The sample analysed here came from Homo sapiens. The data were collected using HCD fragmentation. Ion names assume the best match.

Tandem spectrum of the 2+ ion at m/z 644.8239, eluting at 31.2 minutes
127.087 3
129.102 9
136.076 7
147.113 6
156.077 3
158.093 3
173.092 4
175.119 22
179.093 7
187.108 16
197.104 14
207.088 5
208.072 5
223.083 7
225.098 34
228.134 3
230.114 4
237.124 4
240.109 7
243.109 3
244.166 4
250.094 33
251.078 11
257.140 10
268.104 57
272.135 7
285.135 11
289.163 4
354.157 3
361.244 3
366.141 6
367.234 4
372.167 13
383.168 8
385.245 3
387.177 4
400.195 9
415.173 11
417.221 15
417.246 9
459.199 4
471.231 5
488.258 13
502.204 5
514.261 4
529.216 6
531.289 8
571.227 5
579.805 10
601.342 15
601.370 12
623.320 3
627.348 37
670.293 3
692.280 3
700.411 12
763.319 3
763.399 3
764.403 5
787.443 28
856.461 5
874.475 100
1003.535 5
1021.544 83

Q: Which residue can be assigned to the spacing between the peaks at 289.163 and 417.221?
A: It works out to 128.058, which fits glutamine (Q) (residue mass 128.059).

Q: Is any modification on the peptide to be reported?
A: Affirmative: carbamylation on the N-terminus.

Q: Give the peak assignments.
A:
  175.119 y1
  289.163 y2
  417.221 y3
  488.258 y4
  601.342 y5
  700.411 y6
  787.443 y7
  874.475 y8
  1021.544 y9
  579.805 y10^2
  268.104 b2
  415.173 b3
  502.204 b4
  158.093 y1-17
  272.135 y2-17
  400.195 y3-17
  471.231 y4-17
  856.461 y8-18
  1003.535 y9-18
  250.094 b2-18
  571.227 b5-18
  670.293 b6-18
  240.109 a2
  387.177 a3
  187.108 int SV
  243.109 int QN
  257.140 int HF-28
  285.135 int HF
  354.157 int HFS-18
  372.167 int HFS
  459.199 int HFSS

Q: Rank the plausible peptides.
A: (carb)-SHFSSVLAQNR - high

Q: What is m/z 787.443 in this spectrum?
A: Identity of m/z 787.443: y7 - the last 7 residues (SVLAQNR), charge 1+.

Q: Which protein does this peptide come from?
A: Ribonuclease inhibitor (RNH1, P13489), residues 331 to 341.

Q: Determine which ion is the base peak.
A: m/z: 874.475 | Ion: y8 | Description: the last 8 residues (SSVLAQNR), charge 1+